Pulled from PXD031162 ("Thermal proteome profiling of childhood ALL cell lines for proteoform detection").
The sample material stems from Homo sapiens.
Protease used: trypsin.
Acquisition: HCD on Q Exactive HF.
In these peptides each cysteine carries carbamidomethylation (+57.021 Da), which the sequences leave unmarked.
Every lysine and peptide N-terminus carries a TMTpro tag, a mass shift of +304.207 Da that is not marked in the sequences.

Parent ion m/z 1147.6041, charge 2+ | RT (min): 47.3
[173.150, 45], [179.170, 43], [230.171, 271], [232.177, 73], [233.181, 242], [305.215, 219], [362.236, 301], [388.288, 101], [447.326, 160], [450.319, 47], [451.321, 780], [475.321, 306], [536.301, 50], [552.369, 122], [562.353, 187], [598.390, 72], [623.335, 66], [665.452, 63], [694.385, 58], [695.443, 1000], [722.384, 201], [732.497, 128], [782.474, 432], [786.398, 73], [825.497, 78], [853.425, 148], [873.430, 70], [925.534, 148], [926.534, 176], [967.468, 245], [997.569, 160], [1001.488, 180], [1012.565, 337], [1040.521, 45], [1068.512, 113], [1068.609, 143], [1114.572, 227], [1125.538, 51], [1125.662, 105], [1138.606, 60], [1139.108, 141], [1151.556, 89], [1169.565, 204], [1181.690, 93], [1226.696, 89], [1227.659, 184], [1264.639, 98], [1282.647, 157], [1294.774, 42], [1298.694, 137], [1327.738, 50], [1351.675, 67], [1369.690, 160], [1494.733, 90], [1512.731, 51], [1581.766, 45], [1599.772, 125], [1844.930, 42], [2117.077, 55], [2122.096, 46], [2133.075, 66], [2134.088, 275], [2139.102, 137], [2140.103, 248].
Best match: GISCMNTTLSE[Methyl]SPFK
Reliability: very likely
Lower-ranked matches: n/a
Mods: methylation on E11; Formula: C87[13C]14H166N20[15N]4O31S2; Precursor error: -0.3 ppm; Intensity explained: 62%; From protein: Inorganic pyrophosphatase (PPA1, Q15181); Residues: 239-253; Protein's organism: Homo sapiens; Measured neutral mass: 2293.194 Da; Stretches of unproven order: none
Fragment ions: 451.321 y1 +K; 598.390 y2 +F; 695.443 y3 +P; 782.474 y4 +S; 925.534 y5 +E[Methyl]; 1012.565 y6 +S; 1226.696 y8 +TL; 1327.738 y9 +T; 362.236 b1 +G; 475.321 b2 +I; 562.353 b3 +S; 722.384 b4 +C; 853.425 b5 +M; 967.468 b6 +N; 1068.512 b7 +T; 1169.565 b8 +T; 1282.647 b9 +L; 1369.690 b10 +S; 1512.731 b11 +E[Methyl]; 1599.772 b12 +S; 1151.556 b8-H2O; 1264.639 b9-H2O; 1351.675 b10-H2O; 1494.733 b11-H2O; 1581.766 b12-H2O; 447.326 a2; 694.385 a4; 1040.521 a7; 1138.606 precursor-H2O++; 305.215 intact tag; 1139.108 precursor-H2O++ 13C